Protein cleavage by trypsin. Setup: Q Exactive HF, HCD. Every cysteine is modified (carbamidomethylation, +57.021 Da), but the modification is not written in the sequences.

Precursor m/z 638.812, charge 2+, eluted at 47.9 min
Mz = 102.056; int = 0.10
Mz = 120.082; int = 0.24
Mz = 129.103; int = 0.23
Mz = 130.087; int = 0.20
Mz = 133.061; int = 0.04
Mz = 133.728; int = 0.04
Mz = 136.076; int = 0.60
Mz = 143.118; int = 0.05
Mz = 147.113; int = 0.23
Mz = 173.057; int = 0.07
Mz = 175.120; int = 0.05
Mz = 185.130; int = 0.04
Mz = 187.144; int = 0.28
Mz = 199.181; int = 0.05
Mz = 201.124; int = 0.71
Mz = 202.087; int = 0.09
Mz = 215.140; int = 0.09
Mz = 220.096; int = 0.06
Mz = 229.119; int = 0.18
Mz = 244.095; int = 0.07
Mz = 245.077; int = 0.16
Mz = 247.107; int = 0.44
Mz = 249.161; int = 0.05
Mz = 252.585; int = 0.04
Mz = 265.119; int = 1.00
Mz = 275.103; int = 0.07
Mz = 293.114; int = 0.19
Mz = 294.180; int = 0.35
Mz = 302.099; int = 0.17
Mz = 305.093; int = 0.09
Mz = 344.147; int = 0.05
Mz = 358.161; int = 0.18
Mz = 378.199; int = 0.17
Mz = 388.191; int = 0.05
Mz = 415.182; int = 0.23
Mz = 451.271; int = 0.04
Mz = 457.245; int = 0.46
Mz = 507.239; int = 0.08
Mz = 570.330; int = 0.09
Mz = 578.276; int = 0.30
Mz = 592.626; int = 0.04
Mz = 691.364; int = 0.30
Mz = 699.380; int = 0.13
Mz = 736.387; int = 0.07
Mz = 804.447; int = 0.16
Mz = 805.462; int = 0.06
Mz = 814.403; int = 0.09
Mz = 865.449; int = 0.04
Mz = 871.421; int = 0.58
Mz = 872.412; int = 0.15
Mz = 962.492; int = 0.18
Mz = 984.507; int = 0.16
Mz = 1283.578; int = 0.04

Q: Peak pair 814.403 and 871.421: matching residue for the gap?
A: The distance between the peaks is 57.018, which fits the residue mass of glycine (G), 57.021.

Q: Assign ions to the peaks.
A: {"147.113": "y1 +K", "294.180": "y2 +F", "457.245": "y3 +Y", "570.330": "y4 +I", "699.380": "y5 +E", "814.403": "y6 +D", "871.421": "y7 +G", "984.507": "y8 +L", "293.114": "b2 +EY", "129.103": "y1-H2O", "130.087": "y1-NH3", "275.103": "b2-H2O", "388.191": "b3-H2O", "102.056": "a1", "265.119": "a2", "378.199": "a3", "173.057": "internal GD", "245.077": "internal DE", "302.099": "internal GDE", "358.161": "internal DEI", "415.182": "internal LGDE", "120.082": "imm F", "136.076": "imm Y"}

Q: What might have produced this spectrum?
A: EYLGDEIYFK - 99%